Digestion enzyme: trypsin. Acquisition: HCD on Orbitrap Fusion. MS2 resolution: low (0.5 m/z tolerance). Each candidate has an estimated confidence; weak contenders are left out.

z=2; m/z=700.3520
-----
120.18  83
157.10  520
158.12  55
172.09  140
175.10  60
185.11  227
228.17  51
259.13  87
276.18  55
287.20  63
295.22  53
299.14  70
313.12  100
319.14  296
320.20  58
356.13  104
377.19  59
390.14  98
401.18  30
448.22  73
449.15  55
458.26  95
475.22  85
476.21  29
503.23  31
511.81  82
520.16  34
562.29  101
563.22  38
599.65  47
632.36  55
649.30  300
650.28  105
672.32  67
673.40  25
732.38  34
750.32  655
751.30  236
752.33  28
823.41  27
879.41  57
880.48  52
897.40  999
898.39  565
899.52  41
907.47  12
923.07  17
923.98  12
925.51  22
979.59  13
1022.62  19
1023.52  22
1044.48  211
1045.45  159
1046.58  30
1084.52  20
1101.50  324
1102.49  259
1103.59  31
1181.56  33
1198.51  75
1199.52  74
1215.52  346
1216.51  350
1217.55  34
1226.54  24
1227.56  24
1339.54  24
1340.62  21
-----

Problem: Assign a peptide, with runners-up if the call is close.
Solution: AINGFFTSNATTR, probability 99%

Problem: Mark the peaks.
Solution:
- 120.18: imm F
- 157.10: a2
- 175.10: y1
- 185.11: b2
- 259.13: y2-17
- 276.18: y2
- 299.14: b3
- 356.13: b4
- 377.19: y3
- 448.22: y4
- 475.22: a5
- 503.23: b5
- 562.29: y5
- 563.22: y5 13C
- 649.30: y6
- 732.38: y7-18
- 750.32: y7
- 879.41: y8-18
- 897.40: y8
- 898.39: y8 13C
- 1023.52: b10
- 1044.48: y9
- 1045.45: y9 13C
- 1084.52: y10-17
- 1101.50: y10
- 1102.49: y10 13C
- 1198.51: y11-17
- 1215.52: y11

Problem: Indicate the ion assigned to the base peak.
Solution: For m/z 897.40, the assignment is y8: the last 8 residues (FTSNATTR), charge 1+.

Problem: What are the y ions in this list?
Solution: y1, y2, y3, y4, y5, y6, y7, y8, y9, y10 and y11.

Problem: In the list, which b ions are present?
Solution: b2, b3, b4, b5 and b10.

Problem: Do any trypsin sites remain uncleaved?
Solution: No missed cleavages.